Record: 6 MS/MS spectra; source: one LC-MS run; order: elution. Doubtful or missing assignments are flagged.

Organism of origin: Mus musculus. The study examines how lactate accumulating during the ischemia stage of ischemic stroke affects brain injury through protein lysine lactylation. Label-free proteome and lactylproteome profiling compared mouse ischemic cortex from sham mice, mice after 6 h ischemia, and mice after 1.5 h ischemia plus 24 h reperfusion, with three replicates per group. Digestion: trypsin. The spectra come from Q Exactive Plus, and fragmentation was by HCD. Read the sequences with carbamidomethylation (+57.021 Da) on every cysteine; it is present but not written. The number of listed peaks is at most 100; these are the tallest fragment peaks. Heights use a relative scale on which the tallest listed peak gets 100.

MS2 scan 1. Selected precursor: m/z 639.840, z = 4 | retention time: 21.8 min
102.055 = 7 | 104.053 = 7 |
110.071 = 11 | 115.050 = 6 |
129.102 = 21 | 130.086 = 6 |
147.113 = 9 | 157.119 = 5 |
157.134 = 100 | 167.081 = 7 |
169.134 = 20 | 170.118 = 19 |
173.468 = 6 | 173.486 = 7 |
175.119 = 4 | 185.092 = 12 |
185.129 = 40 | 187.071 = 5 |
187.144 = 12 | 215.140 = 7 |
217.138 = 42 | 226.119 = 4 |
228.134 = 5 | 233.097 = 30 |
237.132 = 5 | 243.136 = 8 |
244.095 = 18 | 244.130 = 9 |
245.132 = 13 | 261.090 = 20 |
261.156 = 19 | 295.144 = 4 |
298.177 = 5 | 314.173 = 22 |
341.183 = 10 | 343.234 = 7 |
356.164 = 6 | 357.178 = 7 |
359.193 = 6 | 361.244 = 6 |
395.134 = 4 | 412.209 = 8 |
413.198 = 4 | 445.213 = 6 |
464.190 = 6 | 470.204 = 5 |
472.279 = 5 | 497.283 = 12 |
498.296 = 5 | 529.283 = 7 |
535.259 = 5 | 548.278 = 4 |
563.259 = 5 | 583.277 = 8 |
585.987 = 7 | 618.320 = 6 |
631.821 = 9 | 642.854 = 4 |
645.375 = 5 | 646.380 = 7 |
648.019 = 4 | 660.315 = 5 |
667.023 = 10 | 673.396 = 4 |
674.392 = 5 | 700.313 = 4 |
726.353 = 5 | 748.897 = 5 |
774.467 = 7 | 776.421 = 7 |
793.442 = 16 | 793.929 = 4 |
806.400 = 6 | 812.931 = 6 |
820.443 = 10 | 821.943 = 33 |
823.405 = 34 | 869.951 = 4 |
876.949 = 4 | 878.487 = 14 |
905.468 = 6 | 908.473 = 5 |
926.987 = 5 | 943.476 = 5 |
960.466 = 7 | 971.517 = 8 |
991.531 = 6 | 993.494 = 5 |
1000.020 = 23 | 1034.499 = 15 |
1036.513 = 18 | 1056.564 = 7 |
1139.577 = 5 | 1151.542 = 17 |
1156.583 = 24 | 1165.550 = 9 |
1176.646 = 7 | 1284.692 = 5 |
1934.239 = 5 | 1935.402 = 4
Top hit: AIEMLGGELGSK(hib)KPVHPNDHVNK (moderate); AIEMLGGELGSKK(hib)PVHPNDHVNK (very low)
Positional isomers that this scan does not fully resolve.
Organism: Mus musculus
Fragment annotation for the leading candidate: 147.113 = y1, 261.156 = y2, 497.283 = y4, 726.353 = y6, 823.405 = y7, 412.209 = y7^2+, 960.466 = y8, 1156.583 = y10, 1284.692 = y11, 642.854 = y11^2+, 529.283 = y13^3+, 821.943 = y14^2+, 878.487 = y15^2+, 585.987 = y15^3+, 971.517 = y17^2+, 648.019 = y17^3+, 1000.020 = y18^2+, 667.023 = y18^3+, 1056.564 = y19^2+, 185.129 = b2, 314.173 = b3, 445.213 = b4, 129.102 = y1-H2O, 130.086 = y1-NH3, 244.130 = y2-NH3, 1139.577 = y10-NH3, 812.931 = y14-H2O^2+, 869.951 = y15-NH3^2+, 157.134 = a2, 115.050 = internal GG, 187.071 = internal GE, 215.140 = internal IE-CO, 217.138 = internal ML-CO, 228.134 = internal LGG, 233.097 = internal EM-CO, 243.136 = internal IE, 244.095 = internal GGE, 245.132 = internal ML, 261.090 = internal EM, 341.183 = internal GSK(hib)-H2O, 343.234 = internal K(hib)K, 357.178 = internal LGGE, 359.193 = internal GSK(hib), 464.190 = internal HPND, 472.279 = internal LGSK(hib), 563.259 = internal PNDHV, 660.315 = internal PVHPND, 102.055 = immonium E, 104.053 = immonium M, 110.071 = immonium H

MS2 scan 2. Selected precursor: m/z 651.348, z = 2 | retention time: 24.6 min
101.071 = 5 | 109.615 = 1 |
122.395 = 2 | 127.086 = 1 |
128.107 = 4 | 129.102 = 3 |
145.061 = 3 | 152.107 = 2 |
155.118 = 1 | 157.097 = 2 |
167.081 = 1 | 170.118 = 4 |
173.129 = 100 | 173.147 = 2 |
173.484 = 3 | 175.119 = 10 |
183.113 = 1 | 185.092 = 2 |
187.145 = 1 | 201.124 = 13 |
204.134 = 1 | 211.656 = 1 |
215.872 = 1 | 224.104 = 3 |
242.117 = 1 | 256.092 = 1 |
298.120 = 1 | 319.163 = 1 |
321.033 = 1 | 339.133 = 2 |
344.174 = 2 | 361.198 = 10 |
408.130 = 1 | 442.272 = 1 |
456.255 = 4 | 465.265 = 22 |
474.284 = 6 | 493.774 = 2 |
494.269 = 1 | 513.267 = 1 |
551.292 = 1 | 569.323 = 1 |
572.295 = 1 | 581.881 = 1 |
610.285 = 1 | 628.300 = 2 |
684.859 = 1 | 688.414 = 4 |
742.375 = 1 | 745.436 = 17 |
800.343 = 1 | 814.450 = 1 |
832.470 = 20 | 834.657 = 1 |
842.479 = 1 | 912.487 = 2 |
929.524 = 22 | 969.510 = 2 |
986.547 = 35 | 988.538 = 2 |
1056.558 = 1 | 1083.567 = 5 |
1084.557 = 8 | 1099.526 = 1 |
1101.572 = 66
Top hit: TVDGPSGK(hib)LWR (high)
Formula: C58H92N16O18
Theoretical neutral mass: 1300.6775 Da
Intensity explained: 82%
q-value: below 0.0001
Fragment annotation: 175.119 = y1, 361.198 = y2, 474.284 = y3, 688.414 = y4, 745.436 = y5, 832.470 = y6, 929.524 = y7, 465.265 = y7^2+, 986.547 = y8, 493.774 = y8^2+, 1101.572 = y9, 551.292 = y9^2+, 201.124 = b2, 344.174 = y2-NH3, 456.255 = y7-H2O^2+, 969.510 = y8-NH3, 1083.567 = y9-H2O, 183.113 = b2-H2O, 173.129 = a2, 145.061 = internal SG, 157.097 = internal PS-CO, 167.081 = internal PS-H2O, 185.092 = internal PS

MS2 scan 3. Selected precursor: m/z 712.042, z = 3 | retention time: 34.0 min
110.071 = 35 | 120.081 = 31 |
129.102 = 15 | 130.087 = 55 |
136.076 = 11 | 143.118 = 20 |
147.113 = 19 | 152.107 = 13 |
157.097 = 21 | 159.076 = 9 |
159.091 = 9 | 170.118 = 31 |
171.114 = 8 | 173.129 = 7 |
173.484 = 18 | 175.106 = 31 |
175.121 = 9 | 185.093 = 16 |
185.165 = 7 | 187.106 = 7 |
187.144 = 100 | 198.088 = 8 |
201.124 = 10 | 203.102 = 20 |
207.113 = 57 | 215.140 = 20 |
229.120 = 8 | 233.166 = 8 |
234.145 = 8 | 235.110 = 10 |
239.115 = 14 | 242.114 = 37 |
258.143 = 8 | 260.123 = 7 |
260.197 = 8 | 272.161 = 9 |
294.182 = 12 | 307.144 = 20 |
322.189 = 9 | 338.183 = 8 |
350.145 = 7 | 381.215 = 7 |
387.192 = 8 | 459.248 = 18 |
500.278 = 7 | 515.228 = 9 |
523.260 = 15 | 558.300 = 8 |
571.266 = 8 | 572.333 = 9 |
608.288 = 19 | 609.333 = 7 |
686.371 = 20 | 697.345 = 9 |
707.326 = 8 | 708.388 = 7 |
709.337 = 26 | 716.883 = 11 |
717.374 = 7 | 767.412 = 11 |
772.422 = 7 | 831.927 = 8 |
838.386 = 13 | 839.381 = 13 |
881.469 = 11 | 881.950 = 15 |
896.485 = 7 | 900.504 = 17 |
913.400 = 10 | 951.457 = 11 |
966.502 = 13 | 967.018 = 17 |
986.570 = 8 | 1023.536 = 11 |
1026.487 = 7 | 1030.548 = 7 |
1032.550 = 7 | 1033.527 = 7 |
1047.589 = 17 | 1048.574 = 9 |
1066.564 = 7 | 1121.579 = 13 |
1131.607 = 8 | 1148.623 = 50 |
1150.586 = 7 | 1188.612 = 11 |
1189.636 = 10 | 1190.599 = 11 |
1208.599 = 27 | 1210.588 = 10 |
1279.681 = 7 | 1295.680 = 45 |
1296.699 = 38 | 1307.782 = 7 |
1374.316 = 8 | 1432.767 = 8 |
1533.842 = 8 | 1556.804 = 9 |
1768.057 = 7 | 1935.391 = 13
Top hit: TTGIVETHFTFK(hib)NLHFR (high)
Formula: C99H148N26O27
Theoretical neutral mass: 2133.1007 Da
Intensity explained: 31%
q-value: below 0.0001
Organism: Mus musculus
Fragment annotation: 175.121 = y1, 322.189 = y2, 459.248 = y3, 572.333 = y4, 686.371 = y5, 900.504 = y6, 1047.589 = y7, 1148.623 = y8, 1295.680 = y9, 1432.767 = y10, 716.883 = y10^2+, 767.412 = y11^2+, 831.927 = y12^2+, 881.469 = y13^2+, 966.502 = y15^2+, 203.102 = b2, 260.123 = b3, 1030.548 = y7-NH3, 1131.607 = y8-NH3, 185.093 = b2-H2O, 242.114 = b3-H2O, 175.106 = a2, 272.161 = internal TGI, 515.228 = internal ETHF, 110.071 = immonium H, 120.081 = immonium F

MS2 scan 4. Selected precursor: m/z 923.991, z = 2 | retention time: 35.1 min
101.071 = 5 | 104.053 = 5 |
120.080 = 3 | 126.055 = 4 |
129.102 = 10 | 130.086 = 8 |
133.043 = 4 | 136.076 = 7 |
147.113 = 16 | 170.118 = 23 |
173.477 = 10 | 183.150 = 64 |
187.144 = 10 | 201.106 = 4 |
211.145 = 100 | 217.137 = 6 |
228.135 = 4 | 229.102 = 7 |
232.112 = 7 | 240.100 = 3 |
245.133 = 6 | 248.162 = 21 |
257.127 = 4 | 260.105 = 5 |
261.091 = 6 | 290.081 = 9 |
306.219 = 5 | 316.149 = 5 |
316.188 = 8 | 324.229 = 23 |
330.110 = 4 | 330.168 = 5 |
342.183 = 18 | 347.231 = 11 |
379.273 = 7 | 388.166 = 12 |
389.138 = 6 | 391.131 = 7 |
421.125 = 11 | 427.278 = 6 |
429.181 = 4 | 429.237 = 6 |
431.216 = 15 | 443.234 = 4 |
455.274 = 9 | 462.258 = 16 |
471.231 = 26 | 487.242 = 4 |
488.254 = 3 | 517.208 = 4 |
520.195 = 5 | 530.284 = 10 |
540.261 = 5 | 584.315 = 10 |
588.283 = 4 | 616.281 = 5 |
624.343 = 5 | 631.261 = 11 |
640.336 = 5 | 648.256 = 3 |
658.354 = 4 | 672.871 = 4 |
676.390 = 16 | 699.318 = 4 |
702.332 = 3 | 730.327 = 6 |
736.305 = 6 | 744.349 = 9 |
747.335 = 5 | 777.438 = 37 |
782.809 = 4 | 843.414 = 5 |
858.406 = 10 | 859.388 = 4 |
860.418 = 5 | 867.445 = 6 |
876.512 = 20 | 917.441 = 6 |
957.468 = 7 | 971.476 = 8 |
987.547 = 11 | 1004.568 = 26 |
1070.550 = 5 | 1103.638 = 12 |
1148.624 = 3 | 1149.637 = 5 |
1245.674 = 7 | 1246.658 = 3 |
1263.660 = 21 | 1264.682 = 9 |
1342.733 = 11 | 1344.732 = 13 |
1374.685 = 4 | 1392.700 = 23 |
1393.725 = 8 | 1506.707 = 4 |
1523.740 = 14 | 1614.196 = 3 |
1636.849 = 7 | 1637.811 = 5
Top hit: LPLMECVQVTK(hib)DVTK (high)
Formula: C80H139N19O26S2
Theoretical neutral mass: 1845.9580 Da
Intensity explained: 73%
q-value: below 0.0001
Organism: Mus musculus
Fragment annotation: 147.113 = y1, 248.162 = y2, 347.231 = y3, 462.258 = y4, 676.390 = y5, 777.438 = y6, 876.512 = y7, 1004.568 = y8, 1103.638 = y9, 1263.660 = y10, 1392.700 = y11, 1523.740 = y12, 1636.849 = y13, 867.445 = y14^2+, 211.145 = b2, 324.229 = b3, 455.274 = b4, 584.315 = b5, 744.349 = b6, 843.414 = b7, 971.476 = b8, 1070.550 = b9, 129.102 = y1-H2O, 130.086 = y1-NH3, 987.547 = y8-NH3, 1245.674 = y10-H2O, 1246.658 = y10-NH3, 1374.685 = y11-H2O, 1506.707 = y12-NH3, 306.219 = b3-H2O, 183.150 = a2, 427.278 = a4, 217.137 = internal LM-CO, 228.135 = internal VQ, 232.112 = internal CV-CO, 245.133 = internal LM, 260.105 = internal CV, 261.091 = internal ME, 290.081 = internal EC, 316.188 = internal TK(hib), 330.168 = internal K(hib)D, 342.183 = internal PLM, 388.166 = internal CVQ, 421.125 = internal MEC, 429.237 = internal K(hib)DV, 431.216 = internal TK(hib)D, 471.231 = internal PLME, 517.208 = internal ECVQ, 520.195 = internal MECV, 530.284 = internal VTK(hib)D, 631.261 = internal PLMEC, 730.327 = internal PLMECV, 101.071 = immonium Q, 104.053 = immonium M, 133.043 = immonium C(cam)

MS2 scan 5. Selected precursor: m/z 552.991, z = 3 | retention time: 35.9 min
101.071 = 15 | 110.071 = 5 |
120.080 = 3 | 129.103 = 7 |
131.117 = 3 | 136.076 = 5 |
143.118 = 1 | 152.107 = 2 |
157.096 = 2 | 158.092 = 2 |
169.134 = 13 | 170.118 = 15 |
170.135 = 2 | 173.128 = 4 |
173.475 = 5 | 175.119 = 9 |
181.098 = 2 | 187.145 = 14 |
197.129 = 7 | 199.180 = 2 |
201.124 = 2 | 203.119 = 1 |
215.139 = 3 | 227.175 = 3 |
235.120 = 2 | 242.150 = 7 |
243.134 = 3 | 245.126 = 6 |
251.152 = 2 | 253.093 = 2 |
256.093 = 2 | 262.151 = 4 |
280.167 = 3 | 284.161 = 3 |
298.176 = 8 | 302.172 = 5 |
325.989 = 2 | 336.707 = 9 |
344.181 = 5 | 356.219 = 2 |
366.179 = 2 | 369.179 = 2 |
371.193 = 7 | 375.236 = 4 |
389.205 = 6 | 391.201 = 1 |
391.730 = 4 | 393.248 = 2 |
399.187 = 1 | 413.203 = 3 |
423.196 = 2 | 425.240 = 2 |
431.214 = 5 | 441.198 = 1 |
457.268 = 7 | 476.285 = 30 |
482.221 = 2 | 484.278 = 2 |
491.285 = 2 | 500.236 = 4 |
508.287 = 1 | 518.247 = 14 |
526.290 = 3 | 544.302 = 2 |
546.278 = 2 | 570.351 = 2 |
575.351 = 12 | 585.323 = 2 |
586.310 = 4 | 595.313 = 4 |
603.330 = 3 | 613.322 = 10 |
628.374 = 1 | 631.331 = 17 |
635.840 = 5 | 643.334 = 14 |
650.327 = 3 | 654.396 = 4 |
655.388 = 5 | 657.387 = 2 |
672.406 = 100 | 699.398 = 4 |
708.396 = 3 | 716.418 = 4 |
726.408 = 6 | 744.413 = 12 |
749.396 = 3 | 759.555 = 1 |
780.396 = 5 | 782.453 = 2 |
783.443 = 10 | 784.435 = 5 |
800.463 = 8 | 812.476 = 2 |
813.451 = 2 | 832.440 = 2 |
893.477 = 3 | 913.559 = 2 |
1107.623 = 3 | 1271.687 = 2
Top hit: SSK(hib)ELLLQPVTISR (high)
Formula: C73H129N19O24
Theoretical neutral mass: 1655.9458 Da
Intensity explained: 73%
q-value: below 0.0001
Organism: Mus musculus
Fragment annotation: 175.119 = y1, 262.151 = y2, 375.236 = y3, 476.285 = y4, 575.351 = y5, 672.406 = y6, 336.707 = y6^2+, 800.463 = y7, 913.559 = y8, 389.205 = b3, 518.247 = b4, 631.331 = b5, 744.413 = b6, 158.092 = y1-NH3, 245.126 = y2-NH3, 654.396 = y6-H2O, 655.388 = y6-NH3, 782.453 = y7-H2O, 783.443 = y7-NH3, 391.730 = y7-H2O^2+, 371.193 = b3-H2O, 500.236 = b4-H2O, 613.322 = b5-H2O, 726.408 = b6-H2O, 484.278 = b8-H2O^2+, 716.418 = a6, 169.134 = internal PV-CO, 173.128 = internal VT-CO, 187.145 = internal TI-CO, 197.129 = internal PV, 199.180 = internal LL-CO, 201.124 = internal VT, 215.139 = internal TI, 227.175 = internal LL, 242.150 = internal LQ, 243.134 = internal EL, 280.167 = internal PVT-H2O, 284.161 = internal SK(hib)-H2O, 298.176 = internal PVT, 302.172 = internal SK(hib), 344.181 = internal K(hib)E, 356.219 = internal ELL, 413.203 = internal SK(hib)E-H2O, 431.214 = internal SK(hib)E, 457.268 = internal K(hib)EL, 544.302 = internal SK(hib)EL, 570.351 = internal K(hib)ELL, 101.071 = immonium Q, 170.135 = internal PV-CO 13C

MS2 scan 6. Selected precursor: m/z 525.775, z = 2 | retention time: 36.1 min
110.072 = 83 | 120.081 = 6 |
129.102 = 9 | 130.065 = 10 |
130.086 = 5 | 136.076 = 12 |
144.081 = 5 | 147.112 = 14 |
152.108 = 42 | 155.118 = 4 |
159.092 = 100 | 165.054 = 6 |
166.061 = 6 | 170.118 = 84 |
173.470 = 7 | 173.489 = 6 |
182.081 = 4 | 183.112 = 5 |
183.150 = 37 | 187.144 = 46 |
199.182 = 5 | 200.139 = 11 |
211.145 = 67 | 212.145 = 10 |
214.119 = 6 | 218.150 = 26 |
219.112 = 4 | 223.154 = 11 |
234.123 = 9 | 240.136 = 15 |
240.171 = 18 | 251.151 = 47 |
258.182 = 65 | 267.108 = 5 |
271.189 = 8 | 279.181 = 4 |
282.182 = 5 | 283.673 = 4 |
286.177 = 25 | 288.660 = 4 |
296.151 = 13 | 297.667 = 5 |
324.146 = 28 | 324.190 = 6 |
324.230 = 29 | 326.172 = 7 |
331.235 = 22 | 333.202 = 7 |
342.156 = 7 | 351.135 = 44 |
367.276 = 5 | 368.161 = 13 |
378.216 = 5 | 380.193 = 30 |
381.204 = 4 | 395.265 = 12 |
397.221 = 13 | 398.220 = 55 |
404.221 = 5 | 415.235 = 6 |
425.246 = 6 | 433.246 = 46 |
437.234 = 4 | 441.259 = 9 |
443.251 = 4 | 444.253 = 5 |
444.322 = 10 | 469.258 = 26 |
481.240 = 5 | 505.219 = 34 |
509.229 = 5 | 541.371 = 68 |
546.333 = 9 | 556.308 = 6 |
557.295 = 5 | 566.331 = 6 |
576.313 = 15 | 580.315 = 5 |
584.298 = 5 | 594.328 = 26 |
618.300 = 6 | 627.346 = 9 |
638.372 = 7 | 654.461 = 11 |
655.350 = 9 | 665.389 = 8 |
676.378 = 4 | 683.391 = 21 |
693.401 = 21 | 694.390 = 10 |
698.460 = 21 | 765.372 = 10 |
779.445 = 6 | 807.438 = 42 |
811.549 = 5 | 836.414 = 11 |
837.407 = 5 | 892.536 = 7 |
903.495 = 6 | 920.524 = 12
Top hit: K(hib)AFLHWY (moderate)
Fragment annotation: 182.081 = y1, 368.161 = y2, 505.219 = y3, 618.300 = y4, 765.372 = y5, 836.414 = y6, 286.177 = b2, 433.246 = b3, 546.333 = b4, 683.391 = b5, 415.235 = b3-H2O, 665.389 = b5-H2O, 187.144 = a1, 258.182 = a2, 398.220 = internal FLH, 437.234 = internal LHW, 469.258 = internal AFLH, 584.298 = internal FLHW, 110.072 = immonium H, 120.081 = immonium F, 136.076 = immonium Y, 159.092 = immonium W